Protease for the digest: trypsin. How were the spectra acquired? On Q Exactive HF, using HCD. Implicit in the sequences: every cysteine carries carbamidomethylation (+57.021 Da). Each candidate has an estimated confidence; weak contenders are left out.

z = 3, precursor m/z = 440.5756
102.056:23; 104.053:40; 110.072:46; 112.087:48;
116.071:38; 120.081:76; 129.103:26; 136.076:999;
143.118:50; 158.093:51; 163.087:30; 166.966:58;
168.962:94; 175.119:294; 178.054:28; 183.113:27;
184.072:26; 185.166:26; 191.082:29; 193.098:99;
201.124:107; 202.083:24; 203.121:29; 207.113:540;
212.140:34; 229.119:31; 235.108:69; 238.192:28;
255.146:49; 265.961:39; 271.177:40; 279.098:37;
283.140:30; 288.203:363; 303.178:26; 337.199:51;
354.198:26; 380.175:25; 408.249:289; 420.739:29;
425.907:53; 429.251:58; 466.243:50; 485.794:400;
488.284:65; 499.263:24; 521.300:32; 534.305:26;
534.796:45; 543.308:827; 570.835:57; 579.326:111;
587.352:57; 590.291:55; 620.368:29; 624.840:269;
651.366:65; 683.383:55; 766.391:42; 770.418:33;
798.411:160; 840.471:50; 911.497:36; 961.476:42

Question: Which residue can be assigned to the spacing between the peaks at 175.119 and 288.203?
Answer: The distance between the peaks is 113.084, which fits the residue mass of leucine or isoleucine (L/I), 113.084.

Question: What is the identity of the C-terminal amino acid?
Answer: R, that is, arginine.

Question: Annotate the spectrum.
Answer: imm(E) 102.056, imm(R-17) 112.087, imm(Y) 136.076, y1-17 158.093, y1 175.119, internal DL-28 201.124, a2 207.113, internal DL 229.119, b2 235.108, y2-17 271.177, internal YD 279.098, y2 288.203, y7-17^2 420.739, y7^2 429.251, y8^2 485.794, y4 488.284, internal DLNR 499.263, y9-18^2 534.305, y9-17^2 534.796, y9^2 543.308, y5 587.352, y10^2 624.840, y7-17 840.471

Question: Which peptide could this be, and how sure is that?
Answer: AYDLNRVAELR, probability 99%